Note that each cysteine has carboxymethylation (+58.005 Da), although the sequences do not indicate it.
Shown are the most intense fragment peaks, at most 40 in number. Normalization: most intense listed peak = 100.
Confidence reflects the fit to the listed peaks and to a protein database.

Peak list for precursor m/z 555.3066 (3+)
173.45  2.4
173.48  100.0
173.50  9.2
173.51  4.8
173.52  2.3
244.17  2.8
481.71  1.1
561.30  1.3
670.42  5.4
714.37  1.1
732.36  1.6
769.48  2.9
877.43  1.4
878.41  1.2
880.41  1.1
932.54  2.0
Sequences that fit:
* QLSAFGQYVAEILPK - fairly confident, 90%
Molecular formula: C78H122N18O22 | Intensity explained: 13% | Bonds covered: 4 of 14 | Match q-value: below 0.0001
Fragment annotation:
173.45  2.4 "?"
173.48  100.0 "?"
173.50  9.2 "?"
173.51  4.8 "?"
173.52  2.3 "?"
244.17  2.8 "y2"
481.71  1.1 "?"
561.30  1.3 "?"
670.42  5.4 "y6"
714.37  1.1 "b7-H2O"
732.36  1.6 "b7"
769.48  2.9 "y7"
877.43  1.4 "b8-H2O"
878.41  1.2 "b8-NH3"
880.41  1.1 "?"
932.54  2.0 "y8"

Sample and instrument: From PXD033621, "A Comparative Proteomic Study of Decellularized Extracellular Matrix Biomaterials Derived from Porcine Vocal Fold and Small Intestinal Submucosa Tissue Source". The sample comes from Sus scrofa. Sample conditions: material: vocal fold; treatment: decellularized. The protein sample was treated with trypsin for digestion. Spectra were acquired on Orbitrap Fusion.